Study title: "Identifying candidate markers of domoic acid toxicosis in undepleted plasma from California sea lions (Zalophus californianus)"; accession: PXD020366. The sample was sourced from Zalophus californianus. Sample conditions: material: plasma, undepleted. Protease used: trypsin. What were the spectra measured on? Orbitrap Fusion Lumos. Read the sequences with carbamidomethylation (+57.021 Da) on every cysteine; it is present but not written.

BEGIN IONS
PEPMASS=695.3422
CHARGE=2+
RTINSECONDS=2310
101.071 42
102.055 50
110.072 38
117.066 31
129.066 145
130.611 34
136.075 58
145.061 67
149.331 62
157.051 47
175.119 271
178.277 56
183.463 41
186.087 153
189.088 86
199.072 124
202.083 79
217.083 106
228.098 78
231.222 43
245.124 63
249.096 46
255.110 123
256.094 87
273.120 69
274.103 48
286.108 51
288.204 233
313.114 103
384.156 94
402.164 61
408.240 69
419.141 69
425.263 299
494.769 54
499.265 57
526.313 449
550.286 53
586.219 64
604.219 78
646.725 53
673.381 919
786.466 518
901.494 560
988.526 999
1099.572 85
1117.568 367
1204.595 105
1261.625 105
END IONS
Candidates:
- AGGSESDIFTHLR (prob. 0.99)
Mods: none; Monoisotopic mass: 1388.6684 Da; Explained intensity: 90%; Backbone bonds with an ion: 11 of 12; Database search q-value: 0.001; Taxon: Zalophus californianus; Cleavage: one end was not made by the enzyme
Peaks accounted for: 101.071: a2, 102.055: imm(E), 110.072: imm(H), 117.066: int(GS-28), 129.066: b2, 145.061: int(GS), 175.119: y1, 186.087: b3, 189.088: int(SE-28), 199.072: int(SE-18), 202.083: int(GGS), 217.083: int(SE), 245.124: a4, 255.110: b4-18, 256.094: int(GSE-18), 273.120: b4, 274.103: int(GSE), 288.204: y2, 384.156: b5-18, 402.164: b5, 408.240: y3-17, 419.141: int(SESD), 425.263: y3, 494.769: y8^2+, 499.265: int(IFTH), 526.313: y4, 550.286: y9-18^2+, 586.219: b7-18, 604.219: b7, 673.381: y5, 786.466: y6, 901.494: y7, 988.526: y8, 1117.568: y9, 1204.595: y10, 1261.625: y11